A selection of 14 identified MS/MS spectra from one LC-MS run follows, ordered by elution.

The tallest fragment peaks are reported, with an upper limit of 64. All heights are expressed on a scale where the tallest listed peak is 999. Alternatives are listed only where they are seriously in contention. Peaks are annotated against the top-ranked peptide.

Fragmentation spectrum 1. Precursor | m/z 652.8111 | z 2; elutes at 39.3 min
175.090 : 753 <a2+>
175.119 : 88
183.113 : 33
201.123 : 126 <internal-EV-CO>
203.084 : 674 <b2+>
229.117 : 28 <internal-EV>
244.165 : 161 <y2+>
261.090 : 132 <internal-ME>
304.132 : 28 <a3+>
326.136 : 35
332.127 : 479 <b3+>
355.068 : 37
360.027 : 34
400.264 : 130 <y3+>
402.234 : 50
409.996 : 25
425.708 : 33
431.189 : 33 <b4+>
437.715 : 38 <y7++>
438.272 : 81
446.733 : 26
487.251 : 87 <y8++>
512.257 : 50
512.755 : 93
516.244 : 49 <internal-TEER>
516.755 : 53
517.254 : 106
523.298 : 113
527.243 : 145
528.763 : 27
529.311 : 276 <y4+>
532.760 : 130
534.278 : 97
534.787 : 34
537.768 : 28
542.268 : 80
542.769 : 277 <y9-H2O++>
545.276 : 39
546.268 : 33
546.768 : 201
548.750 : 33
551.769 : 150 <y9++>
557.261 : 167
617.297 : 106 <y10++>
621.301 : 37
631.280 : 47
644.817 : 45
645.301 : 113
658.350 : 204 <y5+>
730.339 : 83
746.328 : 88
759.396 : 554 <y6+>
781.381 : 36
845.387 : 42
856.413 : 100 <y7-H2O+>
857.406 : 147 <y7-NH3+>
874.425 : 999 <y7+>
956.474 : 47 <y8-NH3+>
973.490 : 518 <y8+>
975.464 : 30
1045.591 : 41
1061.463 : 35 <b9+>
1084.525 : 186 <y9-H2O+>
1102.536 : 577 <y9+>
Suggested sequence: AMEVDTEERPK - 99%

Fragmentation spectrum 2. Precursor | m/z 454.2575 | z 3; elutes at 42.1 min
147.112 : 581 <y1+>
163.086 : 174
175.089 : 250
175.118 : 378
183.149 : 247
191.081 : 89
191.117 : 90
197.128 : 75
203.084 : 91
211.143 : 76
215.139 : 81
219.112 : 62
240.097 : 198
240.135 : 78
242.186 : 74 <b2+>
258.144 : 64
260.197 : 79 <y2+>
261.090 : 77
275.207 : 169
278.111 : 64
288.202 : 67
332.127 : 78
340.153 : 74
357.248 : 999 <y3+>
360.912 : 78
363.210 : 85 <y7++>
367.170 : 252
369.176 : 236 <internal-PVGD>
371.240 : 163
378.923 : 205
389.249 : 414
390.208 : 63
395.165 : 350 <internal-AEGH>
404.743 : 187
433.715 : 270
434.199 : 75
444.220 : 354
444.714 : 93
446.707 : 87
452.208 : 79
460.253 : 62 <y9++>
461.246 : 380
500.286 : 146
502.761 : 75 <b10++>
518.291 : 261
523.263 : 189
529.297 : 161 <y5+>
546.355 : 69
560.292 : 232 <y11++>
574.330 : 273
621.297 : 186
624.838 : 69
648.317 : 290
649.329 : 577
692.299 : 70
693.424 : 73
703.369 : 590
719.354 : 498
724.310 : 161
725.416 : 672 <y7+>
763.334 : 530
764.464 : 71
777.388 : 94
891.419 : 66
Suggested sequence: LKAEGHPVGDPLK - 99%

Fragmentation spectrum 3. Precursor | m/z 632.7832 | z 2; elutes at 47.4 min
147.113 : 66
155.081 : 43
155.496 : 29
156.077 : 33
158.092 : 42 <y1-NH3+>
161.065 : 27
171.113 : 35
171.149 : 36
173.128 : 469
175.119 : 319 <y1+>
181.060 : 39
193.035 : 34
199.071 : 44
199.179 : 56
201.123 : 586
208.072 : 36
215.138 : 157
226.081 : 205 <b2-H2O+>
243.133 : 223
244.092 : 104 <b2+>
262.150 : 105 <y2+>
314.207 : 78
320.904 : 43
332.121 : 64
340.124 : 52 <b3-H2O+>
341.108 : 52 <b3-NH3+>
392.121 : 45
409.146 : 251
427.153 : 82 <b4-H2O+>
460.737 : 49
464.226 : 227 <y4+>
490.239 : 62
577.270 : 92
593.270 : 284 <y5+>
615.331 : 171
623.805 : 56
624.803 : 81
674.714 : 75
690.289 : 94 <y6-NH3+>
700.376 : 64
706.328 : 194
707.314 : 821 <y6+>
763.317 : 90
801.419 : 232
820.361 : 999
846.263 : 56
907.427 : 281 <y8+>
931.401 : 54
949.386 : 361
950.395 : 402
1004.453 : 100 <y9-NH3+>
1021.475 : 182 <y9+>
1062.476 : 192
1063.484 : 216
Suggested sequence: ENNSLNECVSR - 99%
Likely also present: SLLEGEGSSGGGGR (2+, m/z 631.80): 201.123 is b2+, 314.207 is b3+, 490.239 is y6+, 577.270 is y7+, 1062.476 is y12+

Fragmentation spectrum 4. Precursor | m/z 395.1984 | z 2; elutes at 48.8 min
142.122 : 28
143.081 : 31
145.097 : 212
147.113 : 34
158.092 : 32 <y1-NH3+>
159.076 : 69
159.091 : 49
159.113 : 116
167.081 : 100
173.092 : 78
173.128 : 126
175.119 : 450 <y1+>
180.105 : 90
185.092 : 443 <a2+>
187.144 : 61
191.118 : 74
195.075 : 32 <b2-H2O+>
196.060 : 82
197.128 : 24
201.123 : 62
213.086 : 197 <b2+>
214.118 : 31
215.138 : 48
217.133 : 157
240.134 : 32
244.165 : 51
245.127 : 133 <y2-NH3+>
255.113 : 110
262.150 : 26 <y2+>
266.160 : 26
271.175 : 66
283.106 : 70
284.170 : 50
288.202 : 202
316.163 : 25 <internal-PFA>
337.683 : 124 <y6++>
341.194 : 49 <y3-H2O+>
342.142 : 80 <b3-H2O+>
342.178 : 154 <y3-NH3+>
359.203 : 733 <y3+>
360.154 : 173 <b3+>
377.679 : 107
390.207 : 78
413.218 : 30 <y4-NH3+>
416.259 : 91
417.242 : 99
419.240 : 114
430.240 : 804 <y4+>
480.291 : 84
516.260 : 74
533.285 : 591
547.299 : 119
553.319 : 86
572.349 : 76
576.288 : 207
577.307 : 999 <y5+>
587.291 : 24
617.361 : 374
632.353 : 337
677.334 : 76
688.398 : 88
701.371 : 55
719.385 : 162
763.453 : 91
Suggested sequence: DPFAPSR - 99%
Likely also present: ASVNMLR (2+, m/z 395.72): 159.076 is b2+, 288.202 is y2+, 419.240 is y3+, 533.285 is y4+, 632.353 is y5+, 719.385 is y6+

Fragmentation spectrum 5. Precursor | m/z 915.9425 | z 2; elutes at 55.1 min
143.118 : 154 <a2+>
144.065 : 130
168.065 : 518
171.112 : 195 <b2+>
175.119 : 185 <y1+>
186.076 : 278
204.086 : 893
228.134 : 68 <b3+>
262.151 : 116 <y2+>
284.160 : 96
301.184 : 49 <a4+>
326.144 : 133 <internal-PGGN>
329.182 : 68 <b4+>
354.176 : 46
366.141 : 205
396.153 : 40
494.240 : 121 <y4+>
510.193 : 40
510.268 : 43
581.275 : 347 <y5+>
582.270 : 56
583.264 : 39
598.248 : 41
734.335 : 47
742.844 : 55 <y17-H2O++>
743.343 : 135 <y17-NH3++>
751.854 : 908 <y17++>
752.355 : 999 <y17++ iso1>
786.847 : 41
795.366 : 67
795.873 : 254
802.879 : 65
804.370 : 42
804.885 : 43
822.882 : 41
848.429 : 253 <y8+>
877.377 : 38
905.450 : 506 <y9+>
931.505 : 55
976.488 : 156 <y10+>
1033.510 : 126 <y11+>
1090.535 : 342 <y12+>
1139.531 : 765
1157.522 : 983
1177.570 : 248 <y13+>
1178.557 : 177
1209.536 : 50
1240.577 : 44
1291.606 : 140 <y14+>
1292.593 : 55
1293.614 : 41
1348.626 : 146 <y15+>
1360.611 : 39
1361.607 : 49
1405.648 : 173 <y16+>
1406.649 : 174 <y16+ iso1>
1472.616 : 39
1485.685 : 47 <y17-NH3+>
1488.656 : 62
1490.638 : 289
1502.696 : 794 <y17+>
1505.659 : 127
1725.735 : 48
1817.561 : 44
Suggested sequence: AVGTPGGNSGGAGPGISTMSR - 99%

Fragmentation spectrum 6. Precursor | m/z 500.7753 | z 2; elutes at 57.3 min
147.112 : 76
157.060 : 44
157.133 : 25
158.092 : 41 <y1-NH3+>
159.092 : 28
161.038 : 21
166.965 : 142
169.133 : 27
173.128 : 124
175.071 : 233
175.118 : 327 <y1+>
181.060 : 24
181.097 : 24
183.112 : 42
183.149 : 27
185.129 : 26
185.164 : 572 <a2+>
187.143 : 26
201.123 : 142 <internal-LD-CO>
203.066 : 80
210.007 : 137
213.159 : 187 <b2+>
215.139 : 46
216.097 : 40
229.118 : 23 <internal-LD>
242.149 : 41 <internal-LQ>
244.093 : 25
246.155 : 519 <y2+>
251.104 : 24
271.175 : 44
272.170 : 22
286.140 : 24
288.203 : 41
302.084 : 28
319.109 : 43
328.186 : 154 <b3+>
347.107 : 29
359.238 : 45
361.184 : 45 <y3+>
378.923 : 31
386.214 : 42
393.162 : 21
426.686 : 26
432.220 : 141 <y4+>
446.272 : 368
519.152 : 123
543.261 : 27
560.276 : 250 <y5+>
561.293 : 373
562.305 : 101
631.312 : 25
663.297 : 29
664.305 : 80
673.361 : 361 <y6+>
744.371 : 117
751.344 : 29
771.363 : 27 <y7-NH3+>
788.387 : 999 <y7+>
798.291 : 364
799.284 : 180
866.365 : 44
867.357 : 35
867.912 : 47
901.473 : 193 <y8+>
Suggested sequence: VLDLQADAR - 99%

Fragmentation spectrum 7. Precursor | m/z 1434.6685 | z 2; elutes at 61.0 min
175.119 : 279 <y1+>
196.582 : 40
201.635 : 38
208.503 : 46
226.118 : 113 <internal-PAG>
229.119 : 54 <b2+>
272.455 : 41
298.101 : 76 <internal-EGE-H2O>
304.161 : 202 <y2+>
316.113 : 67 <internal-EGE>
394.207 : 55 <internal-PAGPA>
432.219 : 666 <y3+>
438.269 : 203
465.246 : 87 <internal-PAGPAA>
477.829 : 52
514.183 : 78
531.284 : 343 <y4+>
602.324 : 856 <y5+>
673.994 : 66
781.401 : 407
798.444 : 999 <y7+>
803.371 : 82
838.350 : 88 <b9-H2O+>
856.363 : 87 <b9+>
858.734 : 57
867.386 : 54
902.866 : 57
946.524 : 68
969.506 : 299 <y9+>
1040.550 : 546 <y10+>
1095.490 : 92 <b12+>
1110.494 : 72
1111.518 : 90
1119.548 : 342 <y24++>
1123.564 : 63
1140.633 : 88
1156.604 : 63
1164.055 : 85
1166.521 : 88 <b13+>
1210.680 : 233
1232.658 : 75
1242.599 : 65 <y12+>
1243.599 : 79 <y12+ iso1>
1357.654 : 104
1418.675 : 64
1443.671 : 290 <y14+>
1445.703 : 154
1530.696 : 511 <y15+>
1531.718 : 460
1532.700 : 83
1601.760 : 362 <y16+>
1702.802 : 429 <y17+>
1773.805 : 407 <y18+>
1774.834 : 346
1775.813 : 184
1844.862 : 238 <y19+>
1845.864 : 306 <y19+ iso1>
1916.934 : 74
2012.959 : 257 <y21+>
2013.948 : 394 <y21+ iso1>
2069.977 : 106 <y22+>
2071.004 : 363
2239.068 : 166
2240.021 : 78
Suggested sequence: VEGEESPAGPAAATASSNSDAGNPVAVQER - 99%

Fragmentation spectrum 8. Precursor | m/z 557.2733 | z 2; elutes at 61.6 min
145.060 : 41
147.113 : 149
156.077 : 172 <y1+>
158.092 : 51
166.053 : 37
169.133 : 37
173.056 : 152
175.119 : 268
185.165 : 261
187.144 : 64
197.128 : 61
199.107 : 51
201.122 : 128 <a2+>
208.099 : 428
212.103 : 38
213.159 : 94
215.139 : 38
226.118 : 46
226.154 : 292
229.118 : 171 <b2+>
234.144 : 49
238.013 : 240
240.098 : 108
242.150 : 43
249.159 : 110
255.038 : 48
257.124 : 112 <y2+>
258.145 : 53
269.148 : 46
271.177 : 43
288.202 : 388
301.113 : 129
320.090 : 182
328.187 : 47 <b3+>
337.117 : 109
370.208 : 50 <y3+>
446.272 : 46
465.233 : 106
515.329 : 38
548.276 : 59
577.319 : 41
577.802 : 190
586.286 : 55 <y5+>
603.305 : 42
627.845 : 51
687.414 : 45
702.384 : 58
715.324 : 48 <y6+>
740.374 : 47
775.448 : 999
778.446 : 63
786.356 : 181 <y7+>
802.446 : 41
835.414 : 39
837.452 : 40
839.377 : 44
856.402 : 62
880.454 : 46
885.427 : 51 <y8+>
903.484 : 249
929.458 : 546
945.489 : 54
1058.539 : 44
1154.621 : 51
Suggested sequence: LDVAESELTH - 90%

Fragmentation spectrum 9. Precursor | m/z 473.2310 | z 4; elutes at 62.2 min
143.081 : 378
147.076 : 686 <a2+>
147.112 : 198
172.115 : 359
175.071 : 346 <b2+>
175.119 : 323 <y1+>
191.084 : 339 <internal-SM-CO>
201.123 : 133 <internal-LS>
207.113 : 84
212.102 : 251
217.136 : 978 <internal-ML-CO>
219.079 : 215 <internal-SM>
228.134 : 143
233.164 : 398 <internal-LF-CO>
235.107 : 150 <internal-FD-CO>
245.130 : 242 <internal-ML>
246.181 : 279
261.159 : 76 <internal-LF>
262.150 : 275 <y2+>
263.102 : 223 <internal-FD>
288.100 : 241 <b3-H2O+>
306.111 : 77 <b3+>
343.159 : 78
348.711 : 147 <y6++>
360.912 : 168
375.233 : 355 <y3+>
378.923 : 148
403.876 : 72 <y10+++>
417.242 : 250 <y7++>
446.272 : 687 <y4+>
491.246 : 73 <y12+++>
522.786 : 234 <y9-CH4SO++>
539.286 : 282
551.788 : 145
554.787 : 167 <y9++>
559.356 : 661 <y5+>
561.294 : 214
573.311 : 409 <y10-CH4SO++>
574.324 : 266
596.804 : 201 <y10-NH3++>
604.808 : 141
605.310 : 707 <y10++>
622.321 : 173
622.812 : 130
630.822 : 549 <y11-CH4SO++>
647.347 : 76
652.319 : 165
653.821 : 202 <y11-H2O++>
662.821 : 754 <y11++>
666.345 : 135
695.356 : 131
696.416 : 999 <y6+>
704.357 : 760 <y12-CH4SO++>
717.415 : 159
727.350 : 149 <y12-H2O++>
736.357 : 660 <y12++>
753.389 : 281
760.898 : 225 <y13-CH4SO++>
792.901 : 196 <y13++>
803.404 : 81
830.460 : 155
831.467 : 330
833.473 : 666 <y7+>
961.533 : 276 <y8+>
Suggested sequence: SSMLFDTM[+15.9949]QHHLALSR - 99%

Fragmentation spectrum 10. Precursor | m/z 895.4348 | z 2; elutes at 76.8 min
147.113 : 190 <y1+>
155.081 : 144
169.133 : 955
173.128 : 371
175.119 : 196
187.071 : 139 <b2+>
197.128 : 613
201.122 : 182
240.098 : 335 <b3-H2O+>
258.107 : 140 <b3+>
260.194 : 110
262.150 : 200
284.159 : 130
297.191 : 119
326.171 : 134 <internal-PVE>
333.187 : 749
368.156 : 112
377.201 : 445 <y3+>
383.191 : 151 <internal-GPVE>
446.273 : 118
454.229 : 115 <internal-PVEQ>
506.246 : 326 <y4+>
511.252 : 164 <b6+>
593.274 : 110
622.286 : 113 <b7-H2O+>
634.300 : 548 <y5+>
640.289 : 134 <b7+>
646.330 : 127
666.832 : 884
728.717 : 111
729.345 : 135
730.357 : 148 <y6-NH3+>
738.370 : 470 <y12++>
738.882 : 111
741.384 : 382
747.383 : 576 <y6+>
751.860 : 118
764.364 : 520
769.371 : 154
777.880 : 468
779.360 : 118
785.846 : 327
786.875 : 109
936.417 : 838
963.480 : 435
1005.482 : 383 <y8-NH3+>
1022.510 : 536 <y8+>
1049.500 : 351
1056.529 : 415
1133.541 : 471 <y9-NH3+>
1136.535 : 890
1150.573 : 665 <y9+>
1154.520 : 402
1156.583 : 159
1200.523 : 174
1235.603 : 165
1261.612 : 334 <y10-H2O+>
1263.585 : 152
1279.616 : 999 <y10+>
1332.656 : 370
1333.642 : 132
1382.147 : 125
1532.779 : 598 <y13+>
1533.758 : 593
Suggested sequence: ADAGPVEQQFLQETEK - 99%

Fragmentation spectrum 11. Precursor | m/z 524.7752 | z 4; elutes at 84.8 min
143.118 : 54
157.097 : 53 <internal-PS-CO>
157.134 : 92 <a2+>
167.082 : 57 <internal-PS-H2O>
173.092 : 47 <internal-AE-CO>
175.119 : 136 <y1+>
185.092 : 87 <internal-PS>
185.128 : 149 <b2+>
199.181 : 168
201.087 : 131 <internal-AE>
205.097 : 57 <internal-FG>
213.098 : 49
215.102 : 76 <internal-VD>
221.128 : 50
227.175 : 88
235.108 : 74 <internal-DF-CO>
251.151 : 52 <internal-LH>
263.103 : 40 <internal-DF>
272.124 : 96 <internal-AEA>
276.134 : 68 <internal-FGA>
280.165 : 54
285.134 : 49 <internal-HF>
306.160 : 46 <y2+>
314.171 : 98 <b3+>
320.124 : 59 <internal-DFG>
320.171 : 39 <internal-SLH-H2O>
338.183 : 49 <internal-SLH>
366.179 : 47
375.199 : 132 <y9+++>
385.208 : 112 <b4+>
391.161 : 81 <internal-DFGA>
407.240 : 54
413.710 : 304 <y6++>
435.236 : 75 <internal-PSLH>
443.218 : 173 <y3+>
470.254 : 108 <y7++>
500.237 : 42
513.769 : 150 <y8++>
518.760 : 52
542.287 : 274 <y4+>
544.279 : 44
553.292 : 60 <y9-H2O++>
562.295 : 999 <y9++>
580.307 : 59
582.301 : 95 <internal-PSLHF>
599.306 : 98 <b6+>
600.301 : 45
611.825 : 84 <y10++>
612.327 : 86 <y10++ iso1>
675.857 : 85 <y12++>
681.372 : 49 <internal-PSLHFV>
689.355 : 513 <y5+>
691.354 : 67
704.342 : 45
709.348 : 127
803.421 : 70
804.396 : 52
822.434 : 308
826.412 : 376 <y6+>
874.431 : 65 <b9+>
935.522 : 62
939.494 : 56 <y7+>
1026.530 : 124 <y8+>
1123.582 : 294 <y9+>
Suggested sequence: LAEAVDFGAVPSLHFVHMR - 99%

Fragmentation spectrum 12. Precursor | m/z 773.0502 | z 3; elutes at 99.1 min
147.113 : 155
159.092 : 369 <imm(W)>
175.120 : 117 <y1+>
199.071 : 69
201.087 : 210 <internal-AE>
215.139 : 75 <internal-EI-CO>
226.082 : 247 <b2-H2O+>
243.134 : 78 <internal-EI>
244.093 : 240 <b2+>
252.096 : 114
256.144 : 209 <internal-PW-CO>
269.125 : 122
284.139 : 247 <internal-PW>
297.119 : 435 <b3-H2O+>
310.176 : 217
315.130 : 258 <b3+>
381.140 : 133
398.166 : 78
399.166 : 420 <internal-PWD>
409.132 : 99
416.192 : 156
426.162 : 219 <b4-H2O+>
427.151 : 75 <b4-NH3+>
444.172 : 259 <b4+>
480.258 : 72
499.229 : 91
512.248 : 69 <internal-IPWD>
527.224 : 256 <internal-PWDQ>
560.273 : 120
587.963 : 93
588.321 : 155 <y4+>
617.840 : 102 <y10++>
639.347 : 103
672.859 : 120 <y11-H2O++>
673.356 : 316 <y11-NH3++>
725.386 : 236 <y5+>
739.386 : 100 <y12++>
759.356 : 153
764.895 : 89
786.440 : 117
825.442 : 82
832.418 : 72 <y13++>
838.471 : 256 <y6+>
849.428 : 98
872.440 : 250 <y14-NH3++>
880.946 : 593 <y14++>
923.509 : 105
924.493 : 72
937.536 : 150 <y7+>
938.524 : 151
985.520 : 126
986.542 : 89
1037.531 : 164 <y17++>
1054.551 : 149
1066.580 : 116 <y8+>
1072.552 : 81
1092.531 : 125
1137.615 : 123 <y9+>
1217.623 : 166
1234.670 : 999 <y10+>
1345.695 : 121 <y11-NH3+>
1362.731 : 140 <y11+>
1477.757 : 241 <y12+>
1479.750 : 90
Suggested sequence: ENAEIPWDQPAEVLHNWIR - 99%

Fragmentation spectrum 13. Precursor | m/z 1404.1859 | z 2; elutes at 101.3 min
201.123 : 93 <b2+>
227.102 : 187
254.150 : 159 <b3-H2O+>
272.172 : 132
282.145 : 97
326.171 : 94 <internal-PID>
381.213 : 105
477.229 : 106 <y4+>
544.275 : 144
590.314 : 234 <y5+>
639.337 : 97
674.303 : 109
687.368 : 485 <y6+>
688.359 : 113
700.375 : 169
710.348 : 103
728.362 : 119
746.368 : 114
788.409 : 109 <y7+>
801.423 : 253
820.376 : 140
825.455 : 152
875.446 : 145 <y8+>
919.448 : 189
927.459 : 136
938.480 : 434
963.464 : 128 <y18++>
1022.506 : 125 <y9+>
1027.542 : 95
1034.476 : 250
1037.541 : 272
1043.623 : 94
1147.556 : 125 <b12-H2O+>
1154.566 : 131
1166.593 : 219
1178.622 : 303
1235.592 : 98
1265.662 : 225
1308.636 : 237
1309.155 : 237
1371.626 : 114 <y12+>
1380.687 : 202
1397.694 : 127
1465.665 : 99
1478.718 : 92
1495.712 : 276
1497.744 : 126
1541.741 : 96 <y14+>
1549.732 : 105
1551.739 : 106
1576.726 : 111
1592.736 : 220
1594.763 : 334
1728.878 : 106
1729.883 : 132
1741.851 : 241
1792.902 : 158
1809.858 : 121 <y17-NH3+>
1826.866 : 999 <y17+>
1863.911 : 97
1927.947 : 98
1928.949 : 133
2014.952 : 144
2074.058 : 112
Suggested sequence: ISASSTFTSVPSTGLSMMFSTPIDNTK - 90%

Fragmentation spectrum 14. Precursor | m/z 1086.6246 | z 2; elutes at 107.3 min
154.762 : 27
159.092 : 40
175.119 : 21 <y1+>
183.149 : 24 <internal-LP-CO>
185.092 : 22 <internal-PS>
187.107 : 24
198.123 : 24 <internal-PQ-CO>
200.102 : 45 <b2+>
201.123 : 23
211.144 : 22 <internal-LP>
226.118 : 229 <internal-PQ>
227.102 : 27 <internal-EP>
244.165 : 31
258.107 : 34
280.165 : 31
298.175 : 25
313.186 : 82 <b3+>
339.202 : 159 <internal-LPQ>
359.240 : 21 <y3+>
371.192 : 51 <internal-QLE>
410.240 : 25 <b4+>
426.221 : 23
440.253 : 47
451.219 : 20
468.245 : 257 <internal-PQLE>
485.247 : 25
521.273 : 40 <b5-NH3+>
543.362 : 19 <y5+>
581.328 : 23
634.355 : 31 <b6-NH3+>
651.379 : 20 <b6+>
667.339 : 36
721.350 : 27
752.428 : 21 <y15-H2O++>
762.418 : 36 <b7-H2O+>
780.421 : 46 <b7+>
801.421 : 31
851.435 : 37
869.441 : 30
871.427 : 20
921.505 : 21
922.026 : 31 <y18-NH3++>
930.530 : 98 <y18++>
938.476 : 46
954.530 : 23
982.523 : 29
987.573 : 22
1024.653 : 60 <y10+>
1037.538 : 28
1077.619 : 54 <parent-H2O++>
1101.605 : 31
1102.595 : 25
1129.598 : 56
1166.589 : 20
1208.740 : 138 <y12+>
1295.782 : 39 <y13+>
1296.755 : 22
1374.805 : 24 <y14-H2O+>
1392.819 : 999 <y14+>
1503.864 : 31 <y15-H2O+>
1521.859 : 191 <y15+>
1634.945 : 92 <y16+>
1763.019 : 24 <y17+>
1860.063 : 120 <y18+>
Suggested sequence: QALPQLEPSPSPSALLALLAR - 99%

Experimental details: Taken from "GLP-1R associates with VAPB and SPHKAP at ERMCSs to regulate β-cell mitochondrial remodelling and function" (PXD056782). organism=Rattus norvegicus. Experimental condition: material: beta cell line (insulinoma cells); extract: anti-FLAG co-immunoprecipitate, on-bead tryptic digest. Digestion: trypsin. Setup: Q Exactive, HCD.